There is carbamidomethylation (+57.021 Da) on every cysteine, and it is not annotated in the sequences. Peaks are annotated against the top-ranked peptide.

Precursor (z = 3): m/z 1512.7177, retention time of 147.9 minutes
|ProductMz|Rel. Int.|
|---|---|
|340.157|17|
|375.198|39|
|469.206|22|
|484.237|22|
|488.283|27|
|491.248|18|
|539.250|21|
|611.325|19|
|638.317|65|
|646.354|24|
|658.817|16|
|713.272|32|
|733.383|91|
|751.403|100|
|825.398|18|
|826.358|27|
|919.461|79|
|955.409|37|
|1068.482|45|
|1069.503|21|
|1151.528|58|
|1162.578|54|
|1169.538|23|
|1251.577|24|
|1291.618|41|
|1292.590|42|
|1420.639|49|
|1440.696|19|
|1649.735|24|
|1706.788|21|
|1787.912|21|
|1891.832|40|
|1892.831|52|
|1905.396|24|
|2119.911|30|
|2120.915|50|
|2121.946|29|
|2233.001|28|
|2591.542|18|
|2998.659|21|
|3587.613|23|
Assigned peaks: 375.20 y3 +NNK, 488.28 y4 +L, 646.35 y6 +GT, 733.38 y7 +S, 919.46 y8 +W, 1162.58 y10 +GW, 1291.62 y11 +E, 1420.64 y12 +E, 1891.83 y16, 2233.00 y19 +IDI, 638.32 b5, 751.40 b6 +I, 469.21 internal PQNE, 539.25 internal LFDY, 713.27 internal PQNEDE, 1892.83 y16 M+1
Interpretation: VLFDYIPQNEDELELTVGDIIDINEEVEEGWWSGTLNNK (prob. 0.90)
Modifications: none
Theoretical neutral mass: 4535.1544 Da
Precursor mass error: -5.1 ppm
Cleavages seen: 12 of 38
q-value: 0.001
Neutral mass: 4535.131 Da
Residues whose order the peaks leave open: V1-Y5, P7-I20, I21-I23, N24-V27, G30-W31, G34-T35, N37-K39

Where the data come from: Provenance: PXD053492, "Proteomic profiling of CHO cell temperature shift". The biological source of the sample is Cricetulus griseus. The study asks how lowering culture temperature changes the proteome of a monoclonal antibody-producing CHO-K1 cell line. Shake-flask cultures were grown at 37 °C, and after 48 h some flasks were shifted to 31 °C while the others stayed at 37 °C. Cells were sampled for label-free LC-MS/MS proteomics. Sample details: strain: CHO-K1 (monoclonal antibody producing); material: cells; medium: SFM-II; treatment: temperature shift to 31 °C. Proteolysis was carried out with trypsin. Instrument and fragmentation method: Orbitrap Eclipse, HCD.